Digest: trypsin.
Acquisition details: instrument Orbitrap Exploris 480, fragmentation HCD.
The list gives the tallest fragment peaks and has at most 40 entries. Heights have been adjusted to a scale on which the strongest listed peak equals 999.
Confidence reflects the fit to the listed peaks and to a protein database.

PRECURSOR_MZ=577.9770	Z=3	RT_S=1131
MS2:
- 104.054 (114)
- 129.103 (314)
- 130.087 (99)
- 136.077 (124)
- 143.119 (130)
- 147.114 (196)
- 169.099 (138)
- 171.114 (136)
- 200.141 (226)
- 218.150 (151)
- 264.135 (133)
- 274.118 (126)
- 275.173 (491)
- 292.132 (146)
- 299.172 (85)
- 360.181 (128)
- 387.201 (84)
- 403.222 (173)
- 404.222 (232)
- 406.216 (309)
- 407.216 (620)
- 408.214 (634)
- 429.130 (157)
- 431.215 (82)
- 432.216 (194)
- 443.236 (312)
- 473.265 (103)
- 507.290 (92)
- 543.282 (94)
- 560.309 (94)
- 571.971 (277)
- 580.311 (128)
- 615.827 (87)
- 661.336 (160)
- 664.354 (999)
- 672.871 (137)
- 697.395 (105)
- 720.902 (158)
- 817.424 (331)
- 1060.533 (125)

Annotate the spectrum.
404.222 (y4), 661.336 (y6 +QE), 817.424 (y8 +GV), 473.265 (y9(2+) +K), 1060.533 (y10 +D), 580.311 (y11(2+) +V), 615.827 (y12(2+) +A), 664.354 (y13(2+) +P), 720.902 (y14(2+) +I), 292.132 (b2 +QY), 274.118 (b2-18), 387.201 (b3-18), 264.135 (a2), 571.971 (precursor-18(3+)), 136.077 (Imm-Y)

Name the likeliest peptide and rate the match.
* QYIPAVDKGVQESAAR: high

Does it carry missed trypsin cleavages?
1 left uncut: after K8.

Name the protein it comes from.
Elongation factor G (C3Y92_19550, A0A4P6HPS9, Solidesulfovibrio carbinolicus), residues 530 to 545.

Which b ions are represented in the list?
b2.